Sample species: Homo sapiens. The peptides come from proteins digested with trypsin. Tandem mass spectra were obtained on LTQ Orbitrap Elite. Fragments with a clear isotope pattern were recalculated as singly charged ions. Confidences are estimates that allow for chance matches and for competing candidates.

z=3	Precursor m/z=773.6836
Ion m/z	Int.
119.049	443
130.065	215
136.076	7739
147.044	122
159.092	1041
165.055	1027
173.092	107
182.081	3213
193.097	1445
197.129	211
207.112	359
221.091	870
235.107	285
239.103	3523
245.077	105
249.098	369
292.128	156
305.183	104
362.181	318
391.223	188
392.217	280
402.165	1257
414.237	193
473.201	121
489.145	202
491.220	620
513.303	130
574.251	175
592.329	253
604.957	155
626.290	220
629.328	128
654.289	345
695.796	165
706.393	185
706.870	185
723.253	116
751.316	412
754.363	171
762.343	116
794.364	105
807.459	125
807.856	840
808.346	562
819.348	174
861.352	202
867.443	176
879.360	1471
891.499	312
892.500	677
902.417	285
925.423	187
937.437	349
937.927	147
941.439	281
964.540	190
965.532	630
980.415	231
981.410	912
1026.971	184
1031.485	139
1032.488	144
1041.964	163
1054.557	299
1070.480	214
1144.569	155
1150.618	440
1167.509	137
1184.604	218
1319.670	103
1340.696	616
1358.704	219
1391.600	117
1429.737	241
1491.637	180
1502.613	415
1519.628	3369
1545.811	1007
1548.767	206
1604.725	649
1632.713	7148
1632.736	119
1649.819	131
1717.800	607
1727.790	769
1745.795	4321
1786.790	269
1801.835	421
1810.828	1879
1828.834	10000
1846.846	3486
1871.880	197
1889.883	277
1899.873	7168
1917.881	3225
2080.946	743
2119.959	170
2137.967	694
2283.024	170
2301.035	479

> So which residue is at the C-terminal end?
Tyrosine (Y)

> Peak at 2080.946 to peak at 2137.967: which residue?
gap=57.021; residue=glycine (G); residue mass=57.021

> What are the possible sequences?
EDEDPHRPPTSEELLTAYGY (99%)

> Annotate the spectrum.
ion	m/z
Imm-Y	136.08
internal TA	173.09
y1	182.08
internal AY-CO	207.11
y2-H2O	221.09
internal AY	235.11
y2	239.10
b2	245.08
internal AYG	292.13
y3	402.17
y4	473.20
b4	489.15
y5	574.25
b12^2	695.80
b6	723.25
b13-H2O^2	751.32
b14-H2O^2	807.86
b14-NH3^2	808.35
b7-H2O	861.35
b7	879.36
a13	1491.64
b13-NH3	1502.61
b13	1519.63
a14	1604.73
b14	1632.71
a15	1717.80
b15-H2O	1727.79
b15	1745.80
b16-H2O	1828.83
b16	1846.85
a17	1889.88
b17-H2O	1899.87
b17	1917.88
b18	2080.95
b19-H2O	2119.96
b19	2137.97